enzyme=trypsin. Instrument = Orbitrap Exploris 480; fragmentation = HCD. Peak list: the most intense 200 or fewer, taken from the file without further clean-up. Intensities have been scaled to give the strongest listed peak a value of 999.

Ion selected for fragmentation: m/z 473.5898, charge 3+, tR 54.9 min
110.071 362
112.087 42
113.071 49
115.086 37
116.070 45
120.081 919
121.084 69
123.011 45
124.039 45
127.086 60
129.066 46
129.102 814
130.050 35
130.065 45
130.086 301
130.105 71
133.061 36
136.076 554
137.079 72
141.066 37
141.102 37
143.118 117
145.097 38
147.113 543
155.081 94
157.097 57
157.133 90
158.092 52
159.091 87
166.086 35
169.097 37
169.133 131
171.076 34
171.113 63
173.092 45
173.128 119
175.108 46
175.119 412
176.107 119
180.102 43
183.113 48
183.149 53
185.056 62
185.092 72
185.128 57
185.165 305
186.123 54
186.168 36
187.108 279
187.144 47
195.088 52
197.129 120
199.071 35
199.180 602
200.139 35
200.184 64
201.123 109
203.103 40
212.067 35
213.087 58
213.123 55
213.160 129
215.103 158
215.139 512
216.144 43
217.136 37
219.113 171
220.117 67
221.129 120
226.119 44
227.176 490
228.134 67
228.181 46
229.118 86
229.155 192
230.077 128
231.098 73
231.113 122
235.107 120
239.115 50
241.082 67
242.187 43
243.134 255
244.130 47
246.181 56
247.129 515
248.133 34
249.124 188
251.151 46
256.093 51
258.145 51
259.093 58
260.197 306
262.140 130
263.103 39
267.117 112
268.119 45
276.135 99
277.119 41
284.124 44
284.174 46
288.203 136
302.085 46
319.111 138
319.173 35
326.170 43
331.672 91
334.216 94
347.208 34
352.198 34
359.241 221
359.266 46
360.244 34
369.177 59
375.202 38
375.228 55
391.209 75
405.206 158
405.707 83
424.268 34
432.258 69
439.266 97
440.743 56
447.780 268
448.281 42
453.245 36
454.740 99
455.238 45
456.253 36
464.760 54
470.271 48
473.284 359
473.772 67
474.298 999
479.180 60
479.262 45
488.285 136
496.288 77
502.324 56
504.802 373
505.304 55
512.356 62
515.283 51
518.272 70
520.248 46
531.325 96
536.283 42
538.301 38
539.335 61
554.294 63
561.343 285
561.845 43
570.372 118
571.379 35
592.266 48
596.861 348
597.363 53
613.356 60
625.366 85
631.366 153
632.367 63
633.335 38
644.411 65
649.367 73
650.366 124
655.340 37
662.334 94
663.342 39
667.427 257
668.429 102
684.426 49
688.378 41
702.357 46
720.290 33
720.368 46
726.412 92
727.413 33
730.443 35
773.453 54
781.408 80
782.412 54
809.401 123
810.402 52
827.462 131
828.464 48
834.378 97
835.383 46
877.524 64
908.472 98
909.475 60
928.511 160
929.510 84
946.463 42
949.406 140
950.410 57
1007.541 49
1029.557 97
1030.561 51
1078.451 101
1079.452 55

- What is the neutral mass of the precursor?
  Subtract 1.00728 from the m/z and multiply the result by 3: 1417.748 Da.

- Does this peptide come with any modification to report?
  None to report.

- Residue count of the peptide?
  Peptide length = 12 residues.

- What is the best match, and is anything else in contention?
  IEFTTTTHLIDK, firm, 99%

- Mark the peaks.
  110.071: H immonium, 120.081: F immonium, 121.084: F immonium iso1, 129.102: y1-H2O+, 130.086: y1-NH3+, 147.113: y1+, 215.139: a2+, 216.144: a2+ iso1, 243.134: b2+, 244.130: y2-H2O+, 262.140: y2+, 352.198: int. THL, 375.228: y3+, 453.245: int. TTHL, 464.760: y8++, 479.262: int. HLID, 515.283: y9++, 625.366: y5+, 726.412: y6+, 727.413: y6+ iso1, 827.462: y7+, 828.464: y7+ iso1, 928.511: y8+, 929.510: y8+ iso1, 1029.557: y9+, 1030.561: y9+ iso1
Likely co-fragmented peptide: RHVGPDFVVITPGIRPK (4+, m/z 472.78): 570.372: y5+, 662.334: b6+, 667.427: y6+, 809.401: b7+, 908.472: b8+, 1007.541: b9+